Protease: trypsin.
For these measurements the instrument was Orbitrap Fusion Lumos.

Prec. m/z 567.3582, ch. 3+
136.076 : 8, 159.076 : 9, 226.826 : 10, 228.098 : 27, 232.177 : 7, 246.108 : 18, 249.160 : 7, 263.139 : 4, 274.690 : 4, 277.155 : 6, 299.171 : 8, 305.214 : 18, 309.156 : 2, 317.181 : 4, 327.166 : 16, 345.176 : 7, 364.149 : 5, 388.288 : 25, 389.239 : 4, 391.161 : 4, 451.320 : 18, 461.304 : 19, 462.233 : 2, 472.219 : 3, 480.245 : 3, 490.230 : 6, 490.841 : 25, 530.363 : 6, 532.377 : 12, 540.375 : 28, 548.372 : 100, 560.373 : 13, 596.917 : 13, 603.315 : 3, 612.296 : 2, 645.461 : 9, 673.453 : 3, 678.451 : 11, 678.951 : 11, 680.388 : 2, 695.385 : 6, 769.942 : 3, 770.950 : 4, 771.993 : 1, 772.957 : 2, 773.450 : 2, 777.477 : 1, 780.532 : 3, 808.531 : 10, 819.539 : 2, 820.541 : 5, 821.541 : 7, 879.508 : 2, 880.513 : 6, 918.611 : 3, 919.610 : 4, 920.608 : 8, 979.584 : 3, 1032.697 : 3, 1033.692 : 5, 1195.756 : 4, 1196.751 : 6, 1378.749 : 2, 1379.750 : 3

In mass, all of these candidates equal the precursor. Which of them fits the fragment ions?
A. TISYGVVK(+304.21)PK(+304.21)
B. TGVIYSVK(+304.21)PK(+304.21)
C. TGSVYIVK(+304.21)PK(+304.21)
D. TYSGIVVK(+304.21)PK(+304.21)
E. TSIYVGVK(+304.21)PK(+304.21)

Answer: C (TGSVYIVK(+304.21)PK(+304.21)). Looking at matched b and y ions, we get 5 for A, 6 for B, 10 for C, 5 for D and 5 for E.

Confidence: almost certain
Fragment assignments:
y1+ 451.320
y2+ 548.372
y2++ 274.690
y3++ 490.841
y4++ 540.375
y5++ 596.917
y6++ 678.451
b2+ 159.076
b3+ 246.108
b4+ 345.176
y2-H2O+ 530.363
b3-H2O+ 228.098
b4-H2O+ 327.166
b5-H2O+ 490.230
b6-H2O+ 603.315
a4+ 317.181
YI-CO internal 249.160
VY internal 263.139
YI internal 277.155
VK(+304.21) internal 532.377
IVK(+304.21) internal 645.461
imm Y 136.076
tag ion 305.214
y6++ isotope 678.951